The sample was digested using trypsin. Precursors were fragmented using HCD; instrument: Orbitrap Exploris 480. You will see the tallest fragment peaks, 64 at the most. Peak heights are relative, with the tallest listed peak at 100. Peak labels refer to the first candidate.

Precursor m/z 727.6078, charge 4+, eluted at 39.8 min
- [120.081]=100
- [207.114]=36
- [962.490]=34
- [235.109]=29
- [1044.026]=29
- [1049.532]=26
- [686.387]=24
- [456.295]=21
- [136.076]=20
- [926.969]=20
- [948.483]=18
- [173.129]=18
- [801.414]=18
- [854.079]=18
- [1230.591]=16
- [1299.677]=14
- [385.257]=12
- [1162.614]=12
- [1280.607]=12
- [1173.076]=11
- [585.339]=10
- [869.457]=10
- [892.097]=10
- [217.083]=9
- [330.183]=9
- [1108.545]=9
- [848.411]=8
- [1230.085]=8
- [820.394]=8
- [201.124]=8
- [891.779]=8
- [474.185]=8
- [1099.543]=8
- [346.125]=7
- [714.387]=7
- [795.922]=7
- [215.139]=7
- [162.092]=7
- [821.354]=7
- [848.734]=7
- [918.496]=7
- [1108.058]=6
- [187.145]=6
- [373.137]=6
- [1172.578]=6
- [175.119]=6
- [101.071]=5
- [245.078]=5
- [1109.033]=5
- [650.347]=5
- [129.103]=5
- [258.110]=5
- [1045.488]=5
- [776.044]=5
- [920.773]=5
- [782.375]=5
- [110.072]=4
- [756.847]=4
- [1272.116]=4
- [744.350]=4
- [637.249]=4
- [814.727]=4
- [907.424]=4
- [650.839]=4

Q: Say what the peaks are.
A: 175.119 [y1], 385.257 [y3], 456.295 [y4], 585.339 [y5], 686.387 [y6], 801.414 [y7], 948.483 [y8], 1049.532 [y9], 1162.614 [y10], 1299.677 [y11], 650.347 [y11 2+], 714.387 [y12 2+], 795.922 [y13 2+], 869.457 [y14 2+], 926.969 [y15 2+], 962.490 [y16 2+], 1044.026 [y17 2+], 1108.058 [y18 2+], 1172.578 [y19 2+], 1230.085 [y20 2+], 820.394 [y20 3+], 1280.607 [y21 2+], 854.079 [y21 3+], 891.779 [y22 3+], 920.773 [y23 3+], 235.109 [b2], 1099.543 [y18-NH3 2+], 330.183 [b3-H2O], 1045.488 [b17-NH3 2+], 207.114 [a2], 173.129 [SI-CO internal], 187.145 [IT-CO internal], 201.124 [SI internal], 215.139 [IT internal], 217.083 [TD internal], 245.078 [DE internal], 258.110 [EQ internal], 346.125 [TDE internal], 373.137 [DEQ internal], 474.185 [TDEQ internal], 101.071 [imm Q], 110.072 [imm H], 120.081 [imm F], 136.076 [imm Y], 1173.076 [y19 2+ isotope], 1230.591 [y20 2+ isotope]

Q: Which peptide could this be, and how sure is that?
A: FSITDEQYADFYKHLTFDTEAPLR (99%)

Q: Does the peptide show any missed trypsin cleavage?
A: 1 skipped, after K13.